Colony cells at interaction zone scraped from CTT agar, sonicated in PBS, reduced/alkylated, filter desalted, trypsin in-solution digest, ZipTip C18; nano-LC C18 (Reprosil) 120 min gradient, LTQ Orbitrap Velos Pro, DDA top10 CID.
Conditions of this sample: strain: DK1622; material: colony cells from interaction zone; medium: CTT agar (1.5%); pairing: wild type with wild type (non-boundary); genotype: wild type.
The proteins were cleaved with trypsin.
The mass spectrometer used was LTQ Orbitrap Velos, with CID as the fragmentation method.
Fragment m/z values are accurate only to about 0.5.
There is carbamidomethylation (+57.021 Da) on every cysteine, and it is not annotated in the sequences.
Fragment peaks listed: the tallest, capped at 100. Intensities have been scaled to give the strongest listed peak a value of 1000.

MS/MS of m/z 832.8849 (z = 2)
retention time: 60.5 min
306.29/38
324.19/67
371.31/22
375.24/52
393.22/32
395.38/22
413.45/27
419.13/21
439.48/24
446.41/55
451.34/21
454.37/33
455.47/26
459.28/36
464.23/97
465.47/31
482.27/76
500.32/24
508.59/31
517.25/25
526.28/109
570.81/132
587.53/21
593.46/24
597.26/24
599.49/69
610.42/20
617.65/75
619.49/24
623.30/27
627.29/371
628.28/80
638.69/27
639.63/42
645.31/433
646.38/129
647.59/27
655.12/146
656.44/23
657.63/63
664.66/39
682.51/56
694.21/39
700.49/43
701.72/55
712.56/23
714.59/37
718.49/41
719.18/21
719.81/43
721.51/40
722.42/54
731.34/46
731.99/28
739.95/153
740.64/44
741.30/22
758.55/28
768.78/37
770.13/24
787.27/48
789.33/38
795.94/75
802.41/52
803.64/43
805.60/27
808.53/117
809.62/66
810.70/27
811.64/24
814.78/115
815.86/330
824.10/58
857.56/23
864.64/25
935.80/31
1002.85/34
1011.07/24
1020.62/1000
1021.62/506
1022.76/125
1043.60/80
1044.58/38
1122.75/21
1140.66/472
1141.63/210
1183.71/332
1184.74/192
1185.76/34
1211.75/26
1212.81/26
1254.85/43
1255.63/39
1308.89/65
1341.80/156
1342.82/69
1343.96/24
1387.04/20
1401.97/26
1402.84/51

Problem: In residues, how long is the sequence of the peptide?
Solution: 16 residues.

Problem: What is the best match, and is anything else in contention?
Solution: EGHSAYPDSGASAIFR [99%]

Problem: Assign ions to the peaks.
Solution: [(593.46, "y5"), (721.51, "y7 +GA"), (808.53, "y8 +S"), (1020.62, "y10 +PD"), (1183.71, "y11 +Y"), (1341.80, "y13 +SA"), (739.95, "y14++ +H"), (324.19, "b3 +EGH"), (482.27, "b5 +SA"), (645.31, "b6 +Y"), (857.56, "b8 +PD"), (306.29, "b3-H2O"), (393.22, "b4-H2O"), (464.23, "b5-H2O"), (627.29, "b6-H2O"), (454.37, "a5"), (628.28, "b6-H2O isotope"), (646.38, "b6 isotope"), (809.62, "y8 isotope"), (1021.62, "y10 isotope"), (1184.74, "y11 isotope"), (1342.82, "y13 isotope")]

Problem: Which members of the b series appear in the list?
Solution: b3, b5, b6 and b8.

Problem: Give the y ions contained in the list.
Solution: y5, y7, y8, y10, y11, y13 and y14.

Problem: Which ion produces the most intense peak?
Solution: mz=1020.62; ion=y10; description=the last 10 residues (PDSGASAIFR), charge 1+

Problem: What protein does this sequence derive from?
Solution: Acetylornithine deacetylase (argE, O68873), residues 188 to 203 (not unique: other genes encoding it, 1).